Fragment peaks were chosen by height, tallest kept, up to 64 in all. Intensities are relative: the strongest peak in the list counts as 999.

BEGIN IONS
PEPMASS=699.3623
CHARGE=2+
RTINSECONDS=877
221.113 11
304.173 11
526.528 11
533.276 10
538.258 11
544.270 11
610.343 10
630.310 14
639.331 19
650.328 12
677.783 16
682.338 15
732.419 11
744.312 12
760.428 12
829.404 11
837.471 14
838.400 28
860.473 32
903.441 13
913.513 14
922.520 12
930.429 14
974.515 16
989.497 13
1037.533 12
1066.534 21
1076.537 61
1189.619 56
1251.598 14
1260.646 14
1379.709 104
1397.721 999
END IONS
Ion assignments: b3-H2O (304.173) | b10++ (533.276) | b5 (538.258) | b8 (838.400) | y7 (860.473) | y8 (989.497) | y9 (1076.537) | y10 (1189.619) | b11 (1251.598) | y11 (1260.646)
Putative IDs: {"HAISETAQQVWK": 0.99}
Molecular formula: C62H96N18O19 | Backbone bonds with an ion: 8 of 11 | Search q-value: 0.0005 | Precursor neutral mass: 1396.710 Da | Order taken from the database: T6-Q8, Q9-V10

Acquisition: Organism: Phytophthora nicotianae. Experimental condition: material: zoospore flagella membrane fraction; time: zoospore stage; medium: V8 liquid medium, then 2% water agar for 7 days, zoospores released in water; extract: membrane-enriched (Mem-PER), SDS-PAGE gel band in-gel tryptic digest. Enzyme used for proteolysis: trypsin. Source instrument: timsTOF Pro.